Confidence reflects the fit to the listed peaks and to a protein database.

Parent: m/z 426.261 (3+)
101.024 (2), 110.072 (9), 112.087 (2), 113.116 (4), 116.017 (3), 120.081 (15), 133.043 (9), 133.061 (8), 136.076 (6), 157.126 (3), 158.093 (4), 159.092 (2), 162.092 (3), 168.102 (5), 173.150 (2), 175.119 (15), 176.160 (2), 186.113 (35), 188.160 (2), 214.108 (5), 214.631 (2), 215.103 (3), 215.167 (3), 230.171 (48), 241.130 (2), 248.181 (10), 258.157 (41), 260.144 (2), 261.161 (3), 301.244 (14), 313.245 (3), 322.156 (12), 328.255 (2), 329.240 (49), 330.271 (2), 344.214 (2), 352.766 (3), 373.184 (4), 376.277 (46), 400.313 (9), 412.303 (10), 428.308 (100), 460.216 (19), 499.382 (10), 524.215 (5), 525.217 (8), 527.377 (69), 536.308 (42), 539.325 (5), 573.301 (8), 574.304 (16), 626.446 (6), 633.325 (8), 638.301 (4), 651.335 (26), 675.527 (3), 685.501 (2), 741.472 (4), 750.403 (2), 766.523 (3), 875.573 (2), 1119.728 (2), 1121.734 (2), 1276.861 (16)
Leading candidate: [TMT6plex]-VVVVDC[Carbamidomethyl]K[TMT6plex]
Certainty: very high
Mods: a TMT 6/10/11-plex tag on the N-terminus, carbamidomethylation on C6 and a TMT 6/10/11-plex tag on K7
Calculated mass: 1275.7626 Da
Share of listed intensity explained: 58%
Cleavages seen: 6 of 6
Organism: Homo sapiens
Order not shown by the fragments: none
Peak assignments: imm(C(cam)) 133.043 | internal VD 215.103 | tag ion 230.171 | y2-NH3++ 260.144 | a1+ 301.244 | b1+ 329.240 | y1+ 376.277 | a2+ 400.313 | b2+ 428.308 | a3+ 499.382 | b3+ 527.377 | y2+ 536.308 | b4+ 626.446 | y3-H2O+ 633.325 | y3+ 651.335 | b5+ 741.472 | y4+ 750.403

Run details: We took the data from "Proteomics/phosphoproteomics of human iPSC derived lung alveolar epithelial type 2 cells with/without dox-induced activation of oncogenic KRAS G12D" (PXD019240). Taxonomy: Homo sapiens. Sample details: strain: iPSC line with NKX2-1 GFP and SFTPC tdTomato reporters; material: iPSC-derived alveolar epithelial type 2 cells; genotype: doxycycline-inducible KRAS G12D in AAVS1; extract: whole proteome; tmt mix: doxycycline vs vehicle. The proteins underwent trypsin digestion. The spectra were recorded on Q Exactive HF-X. Where isotope peaks gave a fragment's charge, it was converted to its singly charged m/z.